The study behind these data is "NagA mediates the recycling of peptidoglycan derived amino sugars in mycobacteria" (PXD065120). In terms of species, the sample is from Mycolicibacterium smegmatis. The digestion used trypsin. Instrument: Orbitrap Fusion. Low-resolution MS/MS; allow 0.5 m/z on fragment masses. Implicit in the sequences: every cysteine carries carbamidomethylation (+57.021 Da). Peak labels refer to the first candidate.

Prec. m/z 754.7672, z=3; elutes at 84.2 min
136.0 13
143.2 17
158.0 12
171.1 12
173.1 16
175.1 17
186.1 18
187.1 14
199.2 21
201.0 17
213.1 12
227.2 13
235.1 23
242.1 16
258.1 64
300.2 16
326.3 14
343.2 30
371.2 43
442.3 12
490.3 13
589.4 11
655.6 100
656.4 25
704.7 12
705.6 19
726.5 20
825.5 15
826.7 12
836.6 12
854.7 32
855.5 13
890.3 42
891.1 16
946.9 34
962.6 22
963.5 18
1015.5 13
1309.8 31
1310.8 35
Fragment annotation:
- 175.1: y1 +R
- 343.2: y3 +PA
- 490.3: y4 +F
- 589.4: y5 +V
- 726.5: y6 +H
- 825.5: y7 +V
- 962.6: y8 +H
- 1309.8: y11 +PHL
- 655.6: y11++
- 854.7: y15++
- 890.3: y16++ +A
- 946.9: y17++ +I
- 258.1: b3 +SGL
- 371.2: b4 +I
Top hit: SGLIIAGLEVPHLHVHVFPAR - 99%
PTMs: none
Calculated monoisotopic mass: 2261.2797 Da
Precursor error: +0.0 ppm
Precursor neutral mass: 2261.280 Da
Residues the ladder does not order: S1-L3, G7-V10, P11-L13, P19-A20